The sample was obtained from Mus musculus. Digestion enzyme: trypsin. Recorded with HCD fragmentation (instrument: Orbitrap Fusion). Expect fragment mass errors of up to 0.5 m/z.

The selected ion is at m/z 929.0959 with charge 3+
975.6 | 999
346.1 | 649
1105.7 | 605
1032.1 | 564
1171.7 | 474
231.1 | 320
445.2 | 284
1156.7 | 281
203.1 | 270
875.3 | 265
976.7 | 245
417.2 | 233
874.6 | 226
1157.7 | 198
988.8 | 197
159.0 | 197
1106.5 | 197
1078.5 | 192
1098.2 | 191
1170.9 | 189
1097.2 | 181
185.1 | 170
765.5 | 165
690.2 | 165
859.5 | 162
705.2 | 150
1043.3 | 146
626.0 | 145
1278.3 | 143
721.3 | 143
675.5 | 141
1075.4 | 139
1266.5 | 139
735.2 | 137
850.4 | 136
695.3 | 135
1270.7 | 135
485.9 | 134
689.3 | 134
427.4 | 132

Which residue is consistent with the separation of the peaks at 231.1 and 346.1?
A difference of 115.0 is observed; it matches aspartate (D), residue mass 115.0.

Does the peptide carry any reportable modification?
None to report.

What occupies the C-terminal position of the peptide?
Lysine (K).

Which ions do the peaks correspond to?
* 689.3 = y5
* 875.3 = y6 +W
* 1156.7 = y9 +PAL
* 1270.7 = y10 +N
* 874.6 = y14++
* 975.6 = y16++ +SD
* 1032.1 = y17++ +I
* 1105.7 = y18++ +F
* 1170.9 = y19++ +M
* 1278.3 = y21++ +DV
* 231.1 = b2 +TE
* 346.1 = b3 +D
* 445.2 = b4 +V
* 705.2 = b6-H2O
* 203.1 = a2
* 417.2 = a4
* 695.3 = a6
* 159.0 = immonium W
* 1157.7 = y9 isotope

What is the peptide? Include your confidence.
TEDVMFISDNESFNPALWEEQRK
Estimated probability: 0.99
Alternatives: none found

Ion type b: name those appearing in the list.
b2, b3 and b4.